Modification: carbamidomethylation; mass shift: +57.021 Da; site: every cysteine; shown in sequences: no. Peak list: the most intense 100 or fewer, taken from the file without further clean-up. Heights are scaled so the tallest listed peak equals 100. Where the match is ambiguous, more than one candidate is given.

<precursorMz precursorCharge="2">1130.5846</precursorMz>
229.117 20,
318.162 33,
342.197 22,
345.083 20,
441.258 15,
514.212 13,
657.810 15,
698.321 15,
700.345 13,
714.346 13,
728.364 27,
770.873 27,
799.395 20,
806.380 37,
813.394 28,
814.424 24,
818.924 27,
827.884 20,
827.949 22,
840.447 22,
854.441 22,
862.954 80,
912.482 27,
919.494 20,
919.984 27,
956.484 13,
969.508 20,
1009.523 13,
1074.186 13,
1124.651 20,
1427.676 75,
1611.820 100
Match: LDNNVSYGITLTQLVYDFGK (uncertain)
Observed mass: 2259.155 Da
Marked peaks: 229.117: b2, 728.364: y6, 806.380: b7, 969.508: y8

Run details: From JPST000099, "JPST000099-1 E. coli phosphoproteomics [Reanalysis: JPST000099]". The sample was prepared from Escherichia coli. Experimental condition: extract: phosphopeptide enrichment. Proteolysis was carried out with trypsin. Data acquired on TripleTOF 5600.